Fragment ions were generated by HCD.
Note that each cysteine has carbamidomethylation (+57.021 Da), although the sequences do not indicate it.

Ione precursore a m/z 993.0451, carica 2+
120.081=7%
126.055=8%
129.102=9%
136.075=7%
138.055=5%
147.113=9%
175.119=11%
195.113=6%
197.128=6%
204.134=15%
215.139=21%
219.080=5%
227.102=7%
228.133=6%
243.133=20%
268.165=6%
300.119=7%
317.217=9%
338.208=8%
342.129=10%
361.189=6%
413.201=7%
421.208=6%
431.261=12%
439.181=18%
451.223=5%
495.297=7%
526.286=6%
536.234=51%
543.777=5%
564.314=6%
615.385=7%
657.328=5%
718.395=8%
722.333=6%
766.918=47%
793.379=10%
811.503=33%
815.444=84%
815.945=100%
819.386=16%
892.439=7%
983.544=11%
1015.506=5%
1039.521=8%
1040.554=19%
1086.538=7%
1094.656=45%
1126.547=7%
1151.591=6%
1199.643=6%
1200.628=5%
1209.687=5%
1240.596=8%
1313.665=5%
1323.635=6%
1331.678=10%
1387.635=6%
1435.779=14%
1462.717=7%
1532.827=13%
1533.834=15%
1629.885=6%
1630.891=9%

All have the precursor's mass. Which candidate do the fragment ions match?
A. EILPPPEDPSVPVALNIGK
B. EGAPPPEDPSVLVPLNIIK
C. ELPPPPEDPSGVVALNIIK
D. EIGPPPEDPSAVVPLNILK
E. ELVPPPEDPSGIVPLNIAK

A: EILPPPEDPSVPVALNIGK. Counting the matched b and y ions gives 15 for A, 1 for B, 2 for C, 2 for D and 2 for E.

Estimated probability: 99%
Identified fragments:
m/z 129.102: y1-H2O
m/z 147.113: y1
m/z 195.113: internal PP
m/z 197.128: internal VP
m/z 204.134: y2
m/z 215.139: a2
m/z 227.102: internal PE
m/z 228.133: internal LN
m/z 243.133: b2
m/z 268.165: internal PVA
m/z 300.119: internal DPS
m/z 317.217: y3
m/z 338.208: b3-H2O
m/z 342.129: internal PED
m/z 421.208: internal PPPE
m/z 431.261: y4
m/z 439.181: internal PPED
m/z 536.234: internal PPPED
m/z 615.385: y6
m/z 718.395: y14++
m/z 766.918: y15++
m/z 811.503: y8
m/z 815.444: y16++
m/z 815.945: y16++ M+1
m/z 1094.656: y11
m/z 1209.687: y12
m/z 1435.779: y14
m/z 1532.827: y15
m/z 1533.834: y15 M+1
m/z 1629.885: y16
m/z 1630.891: y16 M+1